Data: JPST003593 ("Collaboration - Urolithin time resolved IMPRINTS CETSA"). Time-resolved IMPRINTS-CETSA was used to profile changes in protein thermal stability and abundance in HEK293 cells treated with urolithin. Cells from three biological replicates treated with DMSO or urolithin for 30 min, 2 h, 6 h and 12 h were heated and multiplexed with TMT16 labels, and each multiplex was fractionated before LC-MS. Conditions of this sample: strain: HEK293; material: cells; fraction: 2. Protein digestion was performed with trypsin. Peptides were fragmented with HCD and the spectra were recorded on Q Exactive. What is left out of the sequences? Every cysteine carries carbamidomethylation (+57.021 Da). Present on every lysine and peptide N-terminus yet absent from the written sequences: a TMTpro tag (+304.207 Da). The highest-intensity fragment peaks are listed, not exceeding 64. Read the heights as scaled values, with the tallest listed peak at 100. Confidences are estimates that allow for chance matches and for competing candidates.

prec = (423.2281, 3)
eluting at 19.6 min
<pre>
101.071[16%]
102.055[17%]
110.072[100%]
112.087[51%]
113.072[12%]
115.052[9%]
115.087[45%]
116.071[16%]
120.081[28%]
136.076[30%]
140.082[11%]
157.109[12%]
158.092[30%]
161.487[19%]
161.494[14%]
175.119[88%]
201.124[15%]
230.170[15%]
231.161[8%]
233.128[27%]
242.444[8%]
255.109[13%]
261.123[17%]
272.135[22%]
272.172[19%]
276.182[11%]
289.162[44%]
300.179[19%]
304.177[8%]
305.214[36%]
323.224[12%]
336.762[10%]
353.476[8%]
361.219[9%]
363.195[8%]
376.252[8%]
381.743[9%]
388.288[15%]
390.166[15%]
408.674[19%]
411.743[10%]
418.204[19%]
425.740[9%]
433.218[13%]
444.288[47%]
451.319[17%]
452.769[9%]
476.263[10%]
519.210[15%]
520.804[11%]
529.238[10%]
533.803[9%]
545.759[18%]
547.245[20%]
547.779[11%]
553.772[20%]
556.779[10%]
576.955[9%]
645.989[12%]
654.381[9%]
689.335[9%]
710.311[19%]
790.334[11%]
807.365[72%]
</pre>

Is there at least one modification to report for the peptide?
No, none to report.

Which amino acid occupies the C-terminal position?
It is arginine (R).

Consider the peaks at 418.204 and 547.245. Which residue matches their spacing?
The gap comes to 129.041. The residue that fits is glutamate (E), residue mass 129.043.

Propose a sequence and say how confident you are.
RPYEENR
Confidence: high

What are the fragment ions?
175.119 = y1, 807.365 = y6, 112.087 = immonium R-NH3, 289.162 = y2, 305.214 = intact tag, 136.076 = immonium Y, 158.092 = y1-NH3, 272.135 = y2-NH3, 547.245 = y4, 418.204 = y3, 710.311 = y5, 102.055 = immonium E, 390.166 = internal-PYE, 519.210 = internal-PYEE, 157.109 = y1-H2O, 790.334 = y6-NH3, 529.238 = y4-H2O, 361.219 = b3 2+, 425.740 = b4 2+, 231.161 = b1 2+

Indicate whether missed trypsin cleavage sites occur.
None.

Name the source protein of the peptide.
Heterogeneous nuclear ribonucleoprotein U-like protein 1 (HNRNPUL1, Q9BUJ2), residues 173 to 179.